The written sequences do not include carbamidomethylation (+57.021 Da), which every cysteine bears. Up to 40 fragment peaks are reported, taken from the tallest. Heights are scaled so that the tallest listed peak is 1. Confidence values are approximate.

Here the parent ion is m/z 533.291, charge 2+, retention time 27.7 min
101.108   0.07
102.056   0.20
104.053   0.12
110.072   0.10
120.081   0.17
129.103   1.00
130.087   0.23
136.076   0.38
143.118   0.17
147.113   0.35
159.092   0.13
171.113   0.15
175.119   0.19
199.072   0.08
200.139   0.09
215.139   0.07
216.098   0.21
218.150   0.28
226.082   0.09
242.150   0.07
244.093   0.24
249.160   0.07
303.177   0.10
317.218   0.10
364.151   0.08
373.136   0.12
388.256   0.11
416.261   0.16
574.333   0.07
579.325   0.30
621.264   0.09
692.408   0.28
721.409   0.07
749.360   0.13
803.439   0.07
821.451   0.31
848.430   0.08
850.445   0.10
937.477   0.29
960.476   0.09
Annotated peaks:
101.108 → a1
102.056 → immonium E
120.081 → immonium F
129.103 → y1-H2O
130.087 → y1-NH3
147.113 → y1
159.092 → immonium W
200.139 → y2-H2O
218.150 → y2
242.150 → int. AVA
317.218 → y3
364.151 → int. SEF
388.256 → y4
574.333 → y5
721.409 → y6
749.360 → b6
848.430 → b7
850.445 → y7
937.477 → y8
Likeliest peptide: KSEFWAVAK [99%]
Bond coverage: 8 of 8
Order not fixed by the main ion series: none

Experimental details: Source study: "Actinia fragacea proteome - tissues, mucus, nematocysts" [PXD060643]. Biological source: Actinia fragacea. Recorded for this sample: extract: SDT buffer protein extract, trypsin digest. Proteolysis: trypsin. Instrument: Q Exactive HF; fragmentation: HCD.